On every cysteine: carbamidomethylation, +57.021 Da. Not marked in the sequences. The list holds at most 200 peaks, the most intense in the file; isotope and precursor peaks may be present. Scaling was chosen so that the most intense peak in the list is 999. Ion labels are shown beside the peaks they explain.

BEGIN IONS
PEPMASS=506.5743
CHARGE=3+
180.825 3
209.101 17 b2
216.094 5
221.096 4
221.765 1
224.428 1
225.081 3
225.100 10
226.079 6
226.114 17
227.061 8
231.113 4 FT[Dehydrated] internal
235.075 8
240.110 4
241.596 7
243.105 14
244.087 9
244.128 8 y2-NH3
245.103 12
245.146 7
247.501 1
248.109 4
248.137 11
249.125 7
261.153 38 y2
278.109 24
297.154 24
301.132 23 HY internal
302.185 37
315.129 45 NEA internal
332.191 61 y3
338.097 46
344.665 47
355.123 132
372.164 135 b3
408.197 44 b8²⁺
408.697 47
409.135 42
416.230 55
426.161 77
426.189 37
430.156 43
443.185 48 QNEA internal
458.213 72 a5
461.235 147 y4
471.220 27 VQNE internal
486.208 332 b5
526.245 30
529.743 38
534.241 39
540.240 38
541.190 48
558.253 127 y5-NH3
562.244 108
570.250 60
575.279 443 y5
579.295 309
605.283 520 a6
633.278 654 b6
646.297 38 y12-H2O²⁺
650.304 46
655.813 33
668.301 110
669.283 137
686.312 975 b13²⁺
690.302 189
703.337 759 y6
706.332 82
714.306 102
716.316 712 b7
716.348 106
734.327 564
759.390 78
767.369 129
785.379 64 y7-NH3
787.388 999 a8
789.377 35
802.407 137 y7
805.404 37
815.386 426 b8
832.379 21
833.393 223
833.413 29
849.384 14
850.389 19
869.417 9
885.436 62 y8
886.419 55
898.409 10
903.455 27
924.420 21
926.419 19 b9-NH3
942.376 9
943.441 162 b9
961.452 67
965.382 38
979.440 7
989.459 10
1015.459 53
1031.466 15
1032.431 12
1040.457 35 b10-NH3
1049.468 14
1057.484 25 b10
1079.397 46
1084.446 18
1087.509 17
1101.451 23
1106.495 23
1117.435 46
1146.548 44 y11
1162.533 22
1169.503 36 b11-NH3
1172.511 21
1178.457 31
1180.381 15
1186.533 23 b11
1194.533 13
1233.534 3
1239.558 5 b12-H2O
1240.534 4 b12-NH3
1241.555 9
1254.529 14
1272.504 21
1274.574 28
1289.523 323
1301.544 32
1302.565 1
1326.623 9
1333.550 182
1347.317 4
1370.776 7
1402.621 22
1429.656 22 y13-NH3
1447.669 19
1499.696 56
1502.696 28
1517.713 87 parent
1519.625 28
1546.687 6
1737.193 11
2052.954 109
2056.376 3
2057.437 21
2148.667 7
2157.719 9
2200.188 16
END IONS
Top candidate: AHYGGFT[Dehydrated]VQNEANK
Probability: 0.85
Molecular formula: C67H96N20O21 | Monoisotopic mass: 1516.7059 Da | Precursor error: -3.2 ppm | Intensity explained: 60% | Bonds covered: 11 of 13 | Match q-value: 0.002 | Organism: Homo sapiens | Order not fixed by the main ion series: A1-H2

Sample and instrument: The specimen is from Homo sapiens. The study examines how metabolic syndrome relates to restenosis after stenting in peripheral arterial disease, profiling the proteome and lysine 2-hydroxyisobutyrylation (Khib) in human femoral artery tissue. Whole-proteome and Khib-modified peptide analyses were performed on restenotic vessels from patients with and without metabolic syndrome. Digestion enzyme: trypsin. Spectrometer: timsTOF Pro. Where isotope peaks gave a fragment's charge, it was converted to its singly charged m/z.